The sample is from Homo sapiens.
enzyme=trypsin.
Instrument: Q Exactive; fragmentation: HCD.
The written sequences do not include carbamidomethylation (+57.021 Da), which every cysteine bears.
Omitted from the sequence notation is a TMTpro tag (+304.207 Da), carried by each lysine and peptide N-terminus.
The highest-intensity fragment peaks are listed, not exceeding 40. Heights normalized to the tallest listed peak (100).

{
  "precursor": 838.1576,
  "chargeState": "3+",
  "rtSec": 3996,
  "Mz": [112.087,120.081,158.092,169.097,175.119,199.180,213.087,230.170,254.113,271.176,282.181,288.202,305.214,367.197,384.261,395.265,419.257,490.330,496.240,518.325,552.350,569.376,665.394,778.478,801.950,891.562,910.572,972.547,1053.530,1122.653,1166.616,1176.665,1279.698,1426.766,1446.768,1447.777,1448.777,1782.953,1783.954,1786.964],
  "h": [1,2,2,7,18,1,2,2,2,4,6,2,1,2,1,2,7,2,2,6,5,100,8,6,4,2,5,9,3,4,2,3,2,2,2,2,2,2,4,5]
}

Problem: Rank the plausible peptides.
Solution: NVFIIGATNRPDIIDPAILR - 0.99

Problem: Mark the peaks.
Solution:
- y5, 569.376
- y1, 175.119
- b15 2+, 972.547
- b3, 665.394
- b1, 419.257
- internal PA, 169.097
- b4, 778.478
- internal PAI, 282.181
- b2, 518.325
- y5-NH3, 552.350
- y8, 910.572
- b12 2+, 801.950
- y10, 1122.653
- y2-NH3, 271.176
- imm. F, 120.081
- y2, 288.202
- y1-NH3, 158.092
- internal PAIL, 395.265
- b5, 891.562
- a2, 490.330
- internal PD, 213.087
- y3-NH3, 384.261
- intact tag, 305.214
- imm. R-NH3, 112.087

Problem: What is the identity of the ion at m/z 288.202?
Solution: The ion y2 gives the peak at m/z 288.202; it corresponds to the last 2 residues (LR), charge 1+.